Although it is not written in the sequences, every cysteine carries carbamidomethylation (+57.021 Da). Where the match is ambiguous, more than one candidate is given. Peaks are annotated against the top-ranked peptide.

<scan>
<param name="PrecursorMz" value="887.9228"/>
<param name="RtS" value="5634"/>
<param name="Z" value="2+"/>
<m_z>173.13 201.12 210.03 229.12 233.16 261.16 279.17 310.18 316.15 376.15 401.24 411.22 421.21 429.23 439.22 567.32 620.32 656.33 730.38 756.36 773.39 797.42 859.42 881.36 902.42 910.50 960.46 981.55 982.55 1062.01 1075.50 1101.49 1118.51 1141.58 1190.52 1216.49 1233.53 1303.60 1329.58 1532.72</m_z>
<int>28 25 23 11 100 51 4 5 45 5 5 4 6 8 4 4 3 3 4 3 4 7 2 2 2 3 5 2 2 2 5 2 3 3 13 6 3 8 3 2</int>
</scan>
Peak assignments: none
Candidate: none found

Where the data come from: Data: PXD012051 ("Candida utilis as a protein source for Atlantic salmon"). The sample was sourced from Salmo salar. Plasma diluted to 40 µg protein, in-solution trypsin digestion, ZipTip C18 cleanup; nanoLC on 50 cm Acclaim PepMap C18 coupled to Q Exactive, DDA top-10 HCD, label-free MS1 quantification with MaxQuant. Sample conditions: material: blood plasma. The proteins were cleaved with trypsin. Note that the instrument was Q Exactive.